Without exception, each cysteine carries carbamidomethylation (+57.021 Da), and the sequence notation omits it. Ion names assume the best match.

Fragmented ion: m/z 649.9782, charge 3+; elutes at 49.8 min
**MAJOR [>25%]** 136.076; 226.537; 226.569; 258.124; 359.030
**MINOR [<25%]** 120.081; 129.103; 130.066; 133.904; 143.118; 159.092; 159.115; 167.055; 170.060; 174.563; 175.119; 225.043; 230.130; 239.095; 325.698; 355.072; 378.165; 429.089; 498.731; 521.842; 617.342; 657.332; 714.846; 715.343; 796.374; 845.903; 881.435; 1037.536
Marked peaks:
136.08 → imm(Y)
258.12 → b2
159.09 → imm(W)
175.12 → y1
796.37 → y13++
1037.54 → y9
657.33 → y11++
845.90 → y14++
715.34 → y12++ isotope
230.13 → a2
714.85 → y12++
881.44 → y15++
378.17 → int VYD
120.08 → imm(F)
617.34 → y6
Potential peptides:
1) WAVYDFEYEKEGAGKR 0.99
Calculated monoisotopic mass: 1946.9163 Da
Bond coverage: 8 of 15
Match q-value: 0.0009
Order taken from the database: F6-E7, Y8-K10, E11-K15

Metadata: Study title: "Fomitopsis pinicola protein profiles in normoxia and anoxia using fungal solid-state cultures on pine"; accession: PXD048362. The sample was taken from Fomitopsis pinicola. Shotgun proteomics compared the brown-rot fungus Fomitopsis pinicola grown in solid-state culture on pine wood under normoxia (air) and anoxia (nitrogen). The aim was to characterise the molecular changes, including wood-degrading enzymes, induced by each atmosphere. Peptides were generated by digestion with trypsin. Acquired on Orbitrap Exploris 480.